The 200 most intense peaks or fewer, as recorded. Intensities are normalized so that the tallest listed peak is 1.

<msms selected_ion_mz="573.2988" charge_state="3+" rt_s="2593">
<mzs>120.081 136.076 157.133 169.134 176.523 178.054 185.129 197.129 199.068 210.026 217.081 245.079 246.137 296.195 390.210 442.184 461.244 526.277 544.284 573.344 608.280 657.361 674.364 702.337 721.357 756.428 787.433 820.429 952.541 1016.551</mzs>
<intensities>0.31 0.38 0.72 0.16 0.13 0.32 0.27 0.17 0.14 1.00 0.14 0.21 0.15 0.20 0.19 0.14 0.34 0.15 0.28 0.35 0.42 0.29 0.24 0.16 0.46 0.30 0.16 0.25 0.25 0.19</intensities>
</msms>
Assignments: y3 +TNR = 390.210, y4 +A = 461.244, y5 +M[Oxidation] = 608.280, y6 +I = 721.357, y7 +V = 820.429, y9 +PV = 1016.551, b2 +AL = 185.129, b7 = 702.337, y5-CH4SO = 544.284, y6-CH4SO = 657.361, a2 = 157.133, internal PVV = 296.195
Sequence: ALESETAPVVIM[Oxidation]ATNR - 0.90
Modified residues: oxidation on M12
Molecular formula: C72H124N20O26S
Error: +1.7 ppm
Share of listed intensity explained: 45%
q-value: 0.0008
Neutral mass: 1716.875 Da
Order taken from the database: A1-L2, E3-A7, P8-V9, T14-R16

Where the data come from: Enzyme used for proteolysis: trypsin. Precursors were fragmented using HCD; instrument: Q Exactive.